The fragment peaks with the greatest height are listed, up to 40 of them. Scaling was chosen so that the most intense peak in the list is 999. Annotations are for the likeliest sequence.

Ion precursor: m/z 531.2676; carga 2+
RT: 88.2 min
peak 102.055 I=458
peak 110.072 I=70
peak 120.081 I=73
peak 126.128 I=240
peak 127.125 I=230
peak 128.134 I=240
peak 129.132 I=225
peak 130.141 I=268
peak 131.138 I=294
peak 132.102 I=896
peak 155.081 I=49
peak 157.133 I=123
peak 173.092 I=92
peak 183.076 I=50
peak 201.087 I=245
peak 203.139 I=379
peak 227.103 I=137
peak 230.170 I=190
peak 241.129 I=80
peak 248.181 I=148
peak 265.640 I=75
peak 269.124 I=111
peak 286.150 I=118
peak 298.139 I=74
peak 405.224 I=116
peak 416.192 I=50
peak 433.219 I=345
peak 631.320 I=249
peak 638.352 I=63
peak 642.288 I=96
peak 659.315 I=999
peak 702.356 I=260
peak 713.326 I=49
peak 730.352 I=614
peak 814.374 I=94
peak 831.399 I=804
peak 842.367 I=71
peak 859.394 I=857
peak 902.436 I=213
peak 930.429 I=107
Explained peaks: 132.10 [y1 +L]; 203.14 [y2 +A]; 286.15 [b2 +RE]; 433.22 [b3 +F]; 265.64 [b4++ +P]; 659.32 [b5 +E]; 730.35 [b6 +A]; 859.39 [b7 +E]; 930.43 [b8 +A]; 269.12 [b2-NH3]; 416.19 [b3-NH3]; 642.29 [b5-NH3]; 713.33 [b6-NH3]; 842.37 [b7-NH3]; 405.22 [a3]; 631.32 [a5]; 702.36 [a6]; 831.40 [a7]; 902.44 [a8]; 173.09 [EA-CO internal]; 183.08 [EA-H2O internal]; 201.09 [EA internal]; 227.10 [PE internal]; 298.14 [PEA internal]; 102.06 [Imm-E]; 120.08 [Imm-F]
Interpretation: REFPEAEAL - 0.99
Modifications: none
Monoisotopic mass: 1060.5189 Da
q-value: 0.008
Precursor neutral mass: 1060.521 Da
Order not shown by the fragments: R1-E2

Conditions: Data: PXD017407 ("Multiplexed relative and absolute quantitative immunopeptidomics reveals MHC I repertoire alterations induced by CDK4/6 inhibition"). organism=Homo sapiens. Sample conditions: strain: SK-MEL-5; material: cultured cells; extract: MHC class I immunoprecipitated peptides. Measurement was carried out with no protease digestion. Instrument: Q Exactive HF, HCD.